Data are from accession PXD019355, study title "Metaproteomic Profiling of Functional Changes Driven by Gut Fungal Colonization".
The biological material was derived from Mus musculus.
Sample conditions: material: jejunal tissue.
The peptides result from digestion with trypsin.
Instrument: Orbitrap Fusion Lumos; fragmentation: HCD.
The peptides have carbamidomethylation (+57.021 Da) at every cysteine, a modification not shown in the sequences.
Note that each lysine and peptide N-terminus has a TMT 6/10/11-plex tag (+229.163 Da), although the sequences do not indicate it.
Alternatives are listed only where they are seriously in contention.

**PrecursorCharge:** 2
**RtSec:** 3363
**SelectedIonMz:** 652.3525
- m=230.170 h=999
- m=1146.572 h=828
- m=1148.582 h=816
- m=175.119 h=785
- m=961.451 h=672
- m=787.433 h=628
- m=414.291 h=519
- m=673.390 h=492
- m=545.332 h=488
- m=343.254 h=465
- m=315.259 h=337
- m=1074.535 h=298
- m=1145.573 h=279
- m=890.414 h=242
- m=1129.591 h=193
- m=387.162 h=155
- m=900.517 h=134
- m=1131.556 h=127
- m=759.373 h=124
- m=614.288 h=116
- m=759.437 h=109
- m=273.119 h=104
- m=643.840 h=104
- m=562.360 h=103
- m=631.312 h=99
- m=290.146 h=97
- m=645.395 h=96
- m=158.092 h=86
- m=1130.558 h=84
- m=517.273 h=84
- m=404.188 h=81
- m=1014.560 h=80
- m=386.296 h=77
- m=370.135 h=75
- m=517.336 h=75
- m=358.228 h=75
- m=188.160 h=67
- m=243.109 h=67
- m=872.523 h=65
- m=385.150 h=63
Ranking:
1. LAMQNLNDR	0.99
Formula: C51[13C]4H95N16[15N]O17S | Mass error: -1.0 ppm | Share of listed intensity explained: 73% | Backbone bonds with an ion: 8 of 8 | Protein's organism: Mus musculus | Measured neutral mass: 1302.690 Da | Order not shown by the fragments: none
Interpreted peaks: y1+ (175.119) | y2+ (290.146) | y3+ (404.188) | y4+ (517.273) | y5+ (631.312) | y6+ (759.373) | y7+ (890.414) | y8+ (961.451) | b1+ (343.254) | b2+ (414.291) | b3+ (545.332) | b4+ (673.390) | b5+ (787.433) | b6+ (900.517) | b7+ (1014.560) | b8+ (1129.591) | y1-NH3+ (158.092) | y2-NH3+ (273.119) | y3-NH3+ (387.162) | y5-NH3+ (614.288) | a1+ (315.259) | a2+ (386.296) | a3+ (517.336) | a4+ (645.395) | a5+ (759.437) | a6+ (872.523) | parent-NH3++ (643.840) | internal-QN (243.109) | cleaved tag (230.170)